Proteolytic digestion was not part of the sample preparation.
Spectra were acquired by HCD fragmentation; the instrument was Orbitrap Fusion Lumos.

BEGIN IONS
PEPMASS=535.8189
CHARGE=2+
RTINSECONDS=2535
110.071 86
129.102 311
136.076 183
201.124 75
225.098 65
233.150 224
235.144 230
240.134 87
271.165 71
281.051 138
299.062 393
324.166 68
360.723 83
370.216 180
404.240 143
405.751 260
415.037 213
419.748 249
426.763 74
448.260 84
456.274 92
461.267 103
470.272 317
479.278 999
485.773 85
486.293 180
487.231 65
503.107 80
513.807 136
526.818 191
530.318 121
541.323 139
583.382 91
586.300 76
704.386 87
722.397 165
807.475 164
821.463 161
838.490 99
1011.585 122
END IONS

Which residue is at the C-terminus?
It is leucine or isoleucine (L/I).

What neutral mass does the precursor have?
Computed: 1069.623 Da. Method: (m/z − 1.00728) × 2.

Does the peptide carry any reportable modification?
No, none.

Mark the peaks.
{"b8 2+": 470.27, "b7 2+": 419.75, "y2": 233.15, "prec-H2O 2+": 526.82, "b6 2+": 370.22, "b6-NH3": 722.40, "b7-NH3": 821.46, "b4": 541.32, "y5": 530.32, "b8-H2O 2+": 461.27, "b7": 838.49, "b4 2+": 271.17}

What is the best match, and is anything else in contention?
  RRVEPTVTI: 99%

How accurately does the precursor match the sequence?
By calculation the m/z is 535.8195, which means an error of -1.1 ppm.

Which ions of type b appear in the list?
b4, b6, b7 and b8.

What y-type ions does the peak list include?
y2 and y5.